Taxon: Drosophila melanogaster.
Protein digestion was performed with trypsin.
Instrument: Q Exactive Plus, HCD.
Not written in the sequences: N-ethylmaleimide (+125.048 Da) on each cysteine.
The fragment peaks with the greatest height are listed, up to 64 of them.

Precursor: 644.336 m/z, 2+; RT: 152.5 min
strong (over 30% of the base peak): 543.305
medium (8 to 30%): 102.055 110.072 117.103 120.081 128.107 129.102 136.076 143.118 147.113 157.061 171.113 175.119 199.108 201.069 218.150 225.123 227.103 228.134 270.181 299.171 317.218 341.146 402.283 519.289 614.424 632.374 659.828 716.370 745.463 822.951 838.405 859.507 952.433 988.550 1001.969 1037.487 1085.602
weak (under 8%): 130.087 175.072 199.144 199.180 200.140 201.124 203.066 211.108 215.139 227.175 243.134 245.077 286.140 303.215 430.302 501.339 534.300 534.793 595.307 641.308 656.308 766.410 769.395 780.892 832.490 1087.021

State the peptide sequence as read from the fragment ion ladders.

The precursor at m/z 644.336, charge 2+, has a neutral mass of 1286.657 Da.

y series read C-terminus first; origin at water plus a proton (19.018):
y1 147.113: +128.095 = K
y2 218.150: +71.037 = A
y3 317.218: +99.068 = V
y4 430.302: +113.084 = L/I
y5 501.339: +71.037 = A
y6 614.424: +113.085 = L/I
y7 745.463: +131.039 = M
y8 859.507: +114.044 = N
y9 988.550: +129.043 = E
y10 1085.602: +97.052 = P
From the last y ion up to MH+: 202.06 = a gap consistent with A + M, or D + S

Combined: {202.06}PENMLALVAK. These steps give only the mass of each gap. Read L as L or I.

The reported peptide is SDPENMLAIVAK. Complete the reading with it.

202.06 = SD (calculated 202.059)
The whole peptide comes to 1286.654 Da, against 1286.657 measured.

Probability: 0.99
Peak annotations:
- y10 2+, 543.305
- y8, 859.507
- y1-H2O, 129.102
- y1, 147.113
- y6, 614.424
- y9, 988.550
- y2, 218.150
- int(PEN), 341.146
- y10, 1085.602
- y3, 317.218
- y7, 745.463
- immonium E, 102.055
- y5, 501.339
- a2, 175.072
- b2, 203.066
- y1-NH3, 130.087
- y2-H2O, 200.140
- y10-H2O 2+, 534.300
- y2-NH3, 201.124
- y10-NH3 2+, 534.793
- y4, 430.302
- int(PENMLA), 656.308